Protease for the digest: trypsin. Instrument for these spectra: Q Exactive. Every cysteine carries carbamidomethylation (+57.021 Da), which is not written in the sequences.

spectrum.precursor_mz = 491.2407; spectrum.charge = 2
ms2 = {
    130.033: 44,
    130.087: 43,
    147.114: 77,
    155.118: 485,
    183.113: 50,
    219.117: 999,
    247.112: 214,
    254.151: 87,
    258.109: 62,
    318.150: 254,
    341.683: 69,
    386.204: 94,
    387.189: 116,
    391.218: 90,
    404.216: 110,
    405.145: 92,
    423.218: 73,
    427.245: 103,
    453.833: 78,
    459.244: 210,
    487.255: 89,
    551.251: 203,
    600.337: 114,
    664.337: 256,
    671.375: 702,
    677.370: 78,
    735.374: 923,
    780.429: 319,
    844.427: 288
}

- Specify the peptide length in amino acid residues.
  The peptide is 8 residues long.

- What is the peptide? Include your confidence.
  1. M(ox)VALM(ox)QEK, probability 99%

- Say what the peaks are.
  130.087 y1-NH3, 147.114 y1, 183.113 b2-CH4SO, 219.117 a2, 247.112 b2, 254.151 b3-CH4SO, 258.109 internal-QE, 318.150 b3, 386.204 y3-H2O, 387.189 y3-NH3, 404.216 y3, 405.145 internal-M(ox)QE, 459.244 p-CH4SO²⁺, 487.255 y4-CH4SO, 551.251 y4, 600.337 y5-CH4SO, 664.337 y5, 671.375 y6-CH4SO, 735.374 y6

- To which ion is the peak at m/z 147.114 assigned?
  m/z 147.114 is assigned as y1, that is, the last residue (K), charge 1+.